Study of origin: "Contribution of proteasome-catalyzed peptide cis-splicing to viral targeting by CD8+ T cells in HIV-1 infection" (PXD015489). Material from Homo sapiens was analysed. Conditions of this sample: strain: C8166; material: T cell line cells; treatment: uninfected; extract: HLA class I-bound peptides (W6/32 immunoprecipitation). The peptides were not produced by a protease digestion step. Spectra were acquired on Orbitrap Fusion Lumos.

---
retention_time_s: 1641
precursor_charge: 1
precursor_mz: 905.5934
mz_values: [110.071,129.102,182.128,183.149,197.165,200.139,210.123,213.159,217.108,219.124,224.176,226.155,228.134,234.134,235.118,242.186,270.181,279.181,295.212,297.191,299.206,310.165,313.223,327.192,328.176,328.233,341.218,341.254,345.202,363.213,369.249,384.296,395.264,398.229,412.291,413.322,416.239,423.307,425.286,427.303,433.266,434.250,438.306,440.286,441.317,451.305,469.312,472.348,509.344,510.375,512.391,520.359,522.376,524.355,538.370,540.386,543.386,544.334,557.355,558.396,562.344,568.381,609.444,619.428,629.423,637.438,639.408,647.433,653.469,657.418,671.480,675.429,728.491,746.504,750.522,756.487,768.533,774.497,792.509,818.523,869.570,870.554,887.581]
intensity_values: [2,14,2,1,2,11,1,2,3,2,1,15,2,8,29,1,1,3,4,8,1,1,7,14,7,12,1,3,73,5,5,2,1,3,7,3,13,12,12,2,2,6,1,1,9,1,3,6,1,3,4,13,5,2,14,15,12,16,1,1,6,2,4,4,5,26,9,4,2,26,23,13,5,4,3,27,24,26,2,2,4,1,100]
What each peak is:
887.581 precursor-H2O
235.118 b2
756.487 b7-H2O
637.438 internal-PKAKLV
657.418 b6-H2O
774.497 b7
768.533 y7
671.480 y6
544.334 b5-H2O
226.155 internal-PK
538.370 internal-PKAKL
675.429 b6
416.239 b4-H2O
425.286 internal-PKAK
543.386 y5
328.233 internal-KAK
200.139 internal-KA
441.317 internal-KAKL
297.191 internal-PKA
412.291 internal-AKLV
313.223 internal-AKL
472.348 y4
562.344 b5
434.250 b4
363.213 b3
647.433 a6
746.504 a7
341.254 internal-KLV
110.071 H immonium
213.159 y2-H2O
242.186 internal-KL
Match: HPKAKLVL
Match probability: 0.99
Mods: none | Theoretical neutral mass: 904.5858 Da | Precursor mass error: +0.3 ppm | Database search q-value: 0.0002 | Protein: Ornithine decarboxylase (ODC1, P11926) | Observed mass: 904.586 Da